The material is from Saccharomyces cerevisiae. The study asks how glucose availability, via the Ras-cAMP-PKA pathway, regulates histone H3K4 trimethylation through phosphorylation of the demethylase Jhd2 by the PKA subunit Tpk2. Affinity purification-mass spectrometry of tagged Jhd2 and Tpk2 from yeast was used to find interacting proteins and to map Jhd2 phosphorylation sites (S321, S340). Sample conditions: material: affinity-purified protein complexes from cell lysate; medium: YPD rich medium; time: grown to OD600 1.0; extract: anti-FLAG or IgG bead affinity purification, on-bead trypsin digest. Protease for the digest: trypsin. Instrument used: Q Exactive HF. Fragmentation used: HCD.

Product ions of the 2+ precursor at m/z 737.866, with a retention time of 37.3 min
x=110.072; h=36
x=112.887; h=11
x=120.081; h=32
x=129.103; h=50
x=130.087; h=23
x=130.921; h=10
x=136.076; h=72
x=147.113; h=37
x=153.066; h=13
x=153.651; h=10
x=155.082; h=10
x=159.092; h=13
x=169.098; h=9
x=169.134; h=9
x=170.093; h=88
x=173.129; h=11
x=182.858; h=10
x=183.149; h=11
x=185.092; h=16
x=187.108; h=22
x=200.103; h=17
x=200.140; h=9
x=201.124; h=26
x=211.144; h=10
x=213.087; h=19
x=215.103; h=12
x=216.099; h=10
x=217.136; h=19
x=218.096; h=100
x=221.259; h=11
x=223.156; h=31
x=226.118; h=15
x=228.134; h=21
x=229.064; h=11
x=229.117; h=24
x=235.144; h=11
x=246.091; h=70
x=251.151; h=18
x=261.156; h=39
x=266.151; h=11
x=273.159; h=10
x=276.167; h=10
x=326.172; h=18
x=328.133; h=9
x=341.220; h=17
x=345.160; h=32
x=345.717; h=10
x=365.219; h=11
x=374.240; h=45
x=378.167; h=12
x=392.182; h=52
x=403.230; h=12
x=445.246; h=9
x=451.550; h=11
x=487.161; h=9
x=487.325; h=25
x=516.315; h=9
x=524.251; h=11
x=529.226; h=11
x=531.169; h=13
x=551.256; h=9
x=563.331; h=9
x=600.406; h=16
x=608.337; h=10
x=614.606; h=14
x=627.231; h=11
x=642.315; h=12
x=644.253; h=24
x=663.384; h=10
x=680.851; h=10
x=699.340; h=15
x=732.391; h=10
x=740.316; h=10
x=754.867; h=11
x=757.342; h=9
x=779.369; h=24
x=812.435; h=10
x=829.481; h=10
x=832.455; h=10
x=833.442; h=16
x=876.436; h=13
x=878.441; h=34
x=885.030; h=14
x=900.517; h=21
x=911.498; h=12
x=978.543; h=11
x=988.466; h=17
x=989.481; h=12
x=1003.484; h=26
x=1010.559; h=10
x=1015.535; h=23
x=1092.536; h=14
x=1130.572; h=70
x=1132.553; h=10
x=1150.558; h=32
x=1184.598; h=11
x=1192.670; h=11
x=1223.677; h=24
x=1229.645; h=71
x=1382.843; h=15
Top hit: NMVDDANDLILNK
Estimated confidence: very high
Other contenders: none in contention
PTMs: none; Explained intensity: 33%; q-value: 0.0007; Measured neutral mass: 1473.717 Da; Cleavage: one end was not made by the enzyme; Order taken from the database: N1-M2, N7-D8
Assignments: 147.113 [y(1)+], 261.156 [y(2)+], 374.240 [y(3)+], 487.325 [y(4)+], 600.406 [y(5)+], 829.481 [y(7)+], 900.517 [y(8)+], 1015.535 [y(9)+], 1130.572 [y(10)+], 1229.645 [y(11)+], 246.091 [b(2)+], 345.160 [b(3)+], 129.103 [y(1)-H2O+], 130.087 [y(1)-NH3+], 229.064 [b(2)-NH3+], 328.133 [b(3)-NH3+], 218.096 [a(2)+], 341.220 [int. ILN]